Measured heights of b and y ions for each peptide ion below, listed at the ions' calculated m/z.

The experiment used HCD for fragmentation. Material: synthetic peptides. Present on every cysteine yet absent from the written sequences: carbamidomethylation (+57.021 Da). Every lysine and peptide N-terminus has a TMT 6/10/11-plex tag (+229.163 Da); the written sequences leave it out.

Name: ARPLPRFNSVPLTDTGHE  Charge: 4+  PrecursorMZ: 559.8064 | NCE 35
148.060  4 "y(1)+"
229.158  6 "b(2)++"
285.119  14 "y(2)+"
342.141  5 "y(3)+"
394.575  1 "b(8)+++"
423.586  11 "b(9)+++"
435.204  4 "y(8)++"
443.188  9 "y(4)+"
456.608  12 "b(10)+++"
488.959  15 "b(11)+++"
526.654  11 "b(12)+++"
534.337  3 "b(7)++"
558.215  3 "y(5)+"
560.337  100 "b(13)+++"
598.679  23 "b(14)+++"
632.362  3 "b(15)+++"
634.875  18 "b(9)++"
651.369  6 "b(16)+++"
659.263  7 "y(6)+"
684.409  15 "b(10)++"
772.347  3 "y(7)+"
789.478  7 "b(12)++"
840.001  1 "b(13)++"
869.400  5 "y(8)+"
897.515  5 "b(14)++"

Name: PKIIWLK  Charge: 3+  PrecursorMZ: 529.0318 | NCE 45
327.223  2 "b(1)+"
342.744  96 "b(2)++"
376.276  100 "y(1)+"
399.286  89 "b(3)++"
451.307  1 "y(5)++"
455.828  54 "b(4)++"
489.360  77 "y(2)+"
548.868  18 "b(5)++"
605.410  3 "b(6)++"
629.936  2 "y(6)++"
675.439  86 "y(3)+"
684.481  29 "b(2)+"
788.523  37 "y(4)+"
797.565  25 "b(3)+"
901.607  15 "y(5)+"
910.649  18 "b(4)+"
1096.728  4 "b(5)+"
1258.865  1 "y(6)+"

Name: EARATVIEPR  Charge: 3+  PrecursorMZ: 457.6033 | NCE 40
175.119  100 "y(1)+"
272.172  66 "y(2)+"
293.679  11 "b(3)++"
357.711  4 "y(6)++"
359.213  11 "b(1)+"
379.722  9 "b(5)++"
401.214  6 "y(3)+"
429.256  14 "b(6)++"
430.250  8 "b(2)+"
485.798  12 "b(7)++"
506.799  8 "y(9)++"
514.298  25 "y(4)+"
550.319  13 "b(8)++"
586.351  3 "b(3)+"
598.845  3 "b(9)++"
613.367  11 "y(5)+"
714.414  9 "y(6)+"
785.452  11 "y(7)+"
857.504  5 "b(6)+"